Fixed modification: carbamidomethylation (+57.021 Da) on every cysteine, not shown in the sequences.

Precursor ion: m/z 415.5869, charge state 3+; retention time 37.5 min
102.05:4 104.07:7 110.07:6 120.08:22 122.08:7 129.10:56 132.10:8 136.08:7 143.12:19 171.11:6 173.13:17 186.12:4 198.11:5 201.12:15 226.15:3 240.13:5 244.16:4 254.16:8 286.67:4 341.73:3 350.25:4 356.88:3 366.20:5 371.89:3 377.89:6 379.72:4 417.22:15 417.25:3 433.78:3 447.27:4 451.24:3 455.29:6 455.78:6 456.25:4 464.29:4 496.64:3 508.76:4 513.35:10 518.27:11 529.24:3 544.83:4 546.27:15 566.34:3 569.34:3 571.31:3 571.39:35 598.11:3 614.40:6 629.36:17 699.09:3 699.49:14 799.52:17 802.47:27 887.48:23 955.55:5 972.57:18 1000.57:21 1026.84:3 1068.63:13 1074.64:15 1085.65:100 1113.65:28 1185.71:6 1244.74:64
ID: RPYEKGRLII, 99%
Modifications: none
Formula: C57H97N17O14
Intensity explained: 51%
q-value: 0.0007
Protein: DnaJ homolog subfamily A member 1 (DNAJA1, P31689)
Residues: 313-322
Organism: Homo sapiens
Precursor neutral mass: 1243.739 Da
Residues whose order the peaks leave open: G6-R7
Peak assignments:
102.05 4 E immonium
104.07 7 none
110.07 6 none
120.08 22 none
122.08 7 none
129.10 56 none
132.10 8 y1
136.08 7 Y immonium
143.12 19 none
171.11 6 none
173.13 17 none
186.12 4 none
198.11 5 none
201.12 15 none
226.15 3 none
240.13 5 none
244.16 4 none
254.16 8 b2
286.67 4 none
341.73 3 y6-NH3++
350.25 4 y6++
356.88 3 none
366.20 5 none
371.89 3 none
377.89 6 none
379.72 4 none
417.22 15 b3
417.25 3 none
433.78 3 none
447.27 4 none
451.24 3 none
455.29 6 none
455.78 6 none
456.25 4 none
464.29 4 none
496.64 3 none
508.76 4 none
513.35 10 none
518.27 11 a4
529.24 3 b4-NH3
544.83 4 y9++
546.27 15 b4
566.34 3 none
569.34 3 none
571.31 3 none
571.39 35 y5
598.11 3 none
614.40 6 none
629.36 17 none
699.09 3 none
699.49 14 y6
799.52 17 none
802.47 27 none
887.48 23 b7
955.55 5 none
972.57 18 a8
1000.57 21 b8
1026.84 3 none
1068.63 13 none
1074.64 15 none
1085.65 100 a9
1113.65 28 b9
1185.71 6 none
1244.74 64 p

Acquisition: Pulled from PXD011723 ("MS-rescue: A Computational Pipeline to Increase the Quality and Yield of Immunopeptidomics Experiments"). The sample comes from Homo sapiens. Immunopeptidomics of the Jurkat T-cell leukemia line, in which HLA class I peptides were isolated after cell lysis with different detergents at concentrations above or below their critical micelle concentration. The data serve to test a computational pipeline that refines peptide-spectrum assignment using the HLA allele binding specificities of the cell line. The peptides were not produced by a protease digestion step. Note that the instrument was Orbitrap Fusion Lumos.